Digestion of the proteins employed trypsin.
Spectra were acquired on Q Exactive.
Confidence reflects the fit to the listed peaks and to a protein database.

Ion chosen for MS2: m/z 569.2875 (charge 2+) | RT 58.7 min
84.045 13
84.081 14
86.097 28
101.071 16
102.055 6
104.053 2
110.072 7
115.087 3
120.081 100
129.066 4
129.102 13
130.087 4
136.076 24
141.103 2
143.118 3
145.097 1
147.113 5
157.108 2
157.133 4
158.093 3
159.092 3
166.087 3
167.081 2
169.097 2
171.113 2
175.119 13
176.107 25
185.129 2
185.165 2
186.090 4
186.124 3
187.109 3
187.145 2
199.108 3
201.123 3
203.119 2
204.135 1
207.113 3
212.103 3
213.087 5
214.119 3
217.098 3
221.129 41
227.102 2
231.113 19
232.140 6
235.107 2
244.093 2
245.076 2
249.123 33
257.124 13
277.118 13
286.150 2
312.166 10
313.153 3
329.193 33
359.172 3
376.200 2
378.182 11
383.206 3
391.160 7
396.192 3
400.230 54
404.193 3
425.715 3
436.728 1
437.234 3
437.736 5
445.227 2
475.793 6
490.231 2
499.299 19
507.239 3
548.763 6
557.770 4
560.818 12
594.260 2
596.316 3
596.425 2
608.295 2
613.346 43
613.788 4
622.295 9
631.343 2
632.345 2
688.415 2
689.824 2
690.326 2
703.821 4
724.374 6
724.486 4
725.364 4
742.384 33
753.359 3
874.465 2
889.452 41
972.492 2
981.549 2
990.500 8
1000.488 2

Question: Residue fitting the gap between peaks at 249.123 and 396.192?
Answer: Gap 147.069: phenylalanine (F), residue mass 147.068.

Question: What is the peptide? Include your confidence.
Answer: FTFENVAPGR, probability 0.99

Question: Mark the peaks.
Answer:
| m/z | ion |
|---|---|
| 84.05 | imm E-H2O |
| 102.06 | imm E |
| 120.08 | imm F |
| 141.10 | internal AP-CO |
| 143.12 | internal VA-CO |
| 157.11 | y(1)-H2O |
| 158.09 | y(1)-NH3 |
| 169.10 | internal AP |
| 171.11 | internal VA |
| 175.12 | y(1) |
| 186.12 | internal NV-CO |
| 214.12 | internal NV |
| 221.13 | a(2) |
| 231.11 | b(2)-H2O |
| 232.14 | y(2) |
| 244.09 | internal EN |
| 249.12 | b(2) |
| 277.12 | internal FE |
| 312.17 | y(3)-NH3 |
| 329.19 | y(3) |
| 378.18 | b(3)-H2O |
| 383.21 | y(4)-NH3 |
| 391.16 | internal FEN |
| 396.19 | b(3) |
| 400.23 | y(4) |
| 445.23 | y(8) 2+ |
| 490.23 | internal FENV |
| 499.30 | y(5) |
| 596.32 | y(6)-NH3 |
| 613.35 | y(6) |
| 724.37 | y(7)-H2O |
| 725.36 | y(7)-NH3 |
| 742.38 | y(7) |
| 889.45 | y(8) |
| 972.49 | y(9)-H2O |
| 990.50 | y(9) |

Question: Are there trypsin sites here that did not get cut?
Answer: The peptide contains none.

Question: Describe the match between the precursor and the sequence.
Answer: The mass error is -0.9 ppm, as the calculated m/z is 569.2880.

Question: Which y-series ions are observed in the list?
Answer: y1, y2, y3, y4, y5, y6, y7, y8 and y9.

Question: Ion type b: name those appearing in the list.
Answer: b2 and b3.